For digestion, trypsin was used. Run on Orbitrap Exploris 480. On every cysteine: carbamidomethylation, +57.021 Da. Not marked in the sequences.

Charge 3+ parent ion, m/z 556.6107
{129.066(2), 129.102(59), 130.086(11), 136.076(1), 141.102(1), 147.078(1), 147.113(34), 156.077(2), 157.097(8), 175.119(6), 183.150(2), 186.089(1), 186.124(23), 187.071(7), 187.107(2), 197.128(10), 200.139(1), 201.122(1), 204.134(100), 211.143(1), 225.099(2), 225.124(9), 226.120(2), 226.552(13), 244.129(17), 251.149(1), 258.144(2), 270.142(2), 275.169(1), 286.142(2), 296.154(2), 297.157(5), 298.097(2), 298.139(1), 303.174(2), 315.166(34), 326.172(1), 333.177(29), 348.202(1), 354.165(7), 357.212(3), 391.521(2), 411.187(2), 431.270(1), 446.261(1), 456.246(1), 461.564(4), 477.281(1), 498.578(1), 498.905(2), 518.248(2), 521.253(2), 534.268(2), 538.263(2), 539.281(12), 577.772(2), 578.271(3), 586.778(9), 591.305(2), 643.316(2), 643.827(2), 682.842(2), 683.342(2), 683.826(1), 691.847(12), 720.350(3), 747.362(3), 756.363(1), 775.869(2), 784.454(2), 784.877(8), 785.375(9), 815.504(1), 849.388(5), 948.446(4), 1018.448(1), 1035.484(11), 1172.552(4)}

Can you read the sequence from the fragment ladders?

Precursor record: m/z 556.6107 | charge 3+ | neutral mass 1666.810 Da.

Reading the y ions from the C-terminus, with water plus a proton (19.018) as the start:
y1 175.119: +156.101 = R
y2 303.174: +128.055 = Q
y3 431.270: +128.096 = K
y4 591.305: +160.035 = C(+57.02)
y5 720.350: +129.045 = E
y6 849.388: +129.038 = E
y7 948.446: +99.058 = V
y8 1035.484: +87.038 = S
y9 1172.552: +137.068 = H
Step from the last y ion to MH+: 495.27 = residues left unassigned

The b ladder begins at 1.007 (a proton) and is read from the N-terminus:
b? 157.097: +156.090 = perhaps R, or G + V (order unknown)
b? 286.142: +129.045 = E

Joining the ladders at b 286.142 and y 1172.552: 210.13 = perhaps L/I + P (order unknown)

These singly charged ions give only part of the sequence: [156.090 Da]E[210.13 Da]HSVEECKQR.

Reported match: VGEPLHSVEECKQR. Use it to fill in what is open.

The gap of 156.090 is VG, calculated 156.090.
The gap of 210.13 is PL, calculated 210.137.
Its calculated mass is 1666.810 Da, and the precursor gives 1666.810.

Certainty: 0.99
Explained peaks:
129.102  a2
157.097  b2
175.119  y1
258.144  a3
286.142  b3
296.154  y4^2
303.174  y2
348.202  int(PLH)
431.270  y3
461.564  y11^3
518.248  y8^2
577.772  y9-18^2
578.271  y9-17^2
586.778  y9^2
591.305  y4
643.316  y10^2
682.842  y11-18^2
683.342  y11-17^2
691.847  y11^2
720.350  y5
747.362  b13^2
756.363  y12^2
775.869  y13-18^2
784.877  y13^2
785.375  y13^2 13C
849.388  y6
948.446  y7
1018.448  y8-17
1035.484  y8
1172.552  y9